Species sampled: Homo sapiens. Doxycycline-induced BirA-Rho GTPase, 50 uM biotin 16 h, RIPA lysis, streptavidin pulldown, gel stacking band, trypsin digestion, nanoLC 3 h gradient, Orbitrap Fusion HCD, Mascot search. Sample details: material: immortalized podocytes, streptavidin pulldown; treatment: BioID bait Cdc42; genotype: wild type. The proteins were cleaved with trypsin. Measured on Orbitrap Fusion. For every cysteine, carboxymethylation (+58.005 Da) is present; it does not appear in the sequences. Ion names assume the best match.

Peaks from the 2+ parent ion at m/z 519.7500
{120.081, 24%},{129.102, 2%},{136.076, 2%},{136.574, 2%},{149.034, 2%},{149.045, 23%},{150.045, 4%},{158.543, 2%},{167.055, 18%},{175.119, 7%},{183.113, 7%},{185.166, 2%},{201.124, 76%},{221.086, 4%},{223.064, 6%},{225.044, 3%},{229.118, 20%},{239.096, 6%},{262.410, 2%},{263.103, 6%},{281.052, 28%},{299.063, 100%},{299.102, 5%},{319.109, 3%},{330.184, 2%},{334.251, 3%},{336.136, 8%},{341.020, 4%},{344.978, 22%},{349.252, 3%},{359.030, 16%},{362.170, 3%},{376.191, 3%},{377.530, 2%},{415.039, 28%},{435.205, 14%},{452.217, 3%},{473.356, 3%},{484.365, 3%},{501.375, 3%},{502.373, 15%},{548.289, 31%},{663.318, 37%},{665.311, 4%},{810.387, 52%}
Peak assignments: y1 (175.12); y2 (336.14); y3 (435.21); y4 (548.29); y5 (663.32); y6 (810.39); b2 (229.12); b3 (376.19); y2-NH3 (319.11); a2 (201.12); FD internal (263.10); imm. F (120.08)
Interpretation: DLFDLVCR
Estimated confidence: secure
Modifications: only the fixed ones; Molecular formula: C45H71N11O15S; Calculated monoisotopic mass: 1037.4852 Da; Precursor mass error: +0.3 ppm; Share of listed intensity explained: 46%; Backbone bonds with an ion: 6 of 7; Taxon: Homo sapiens; Precursor neutral mass: 1037.485 Da; Order not shown by the fragments: D1-L2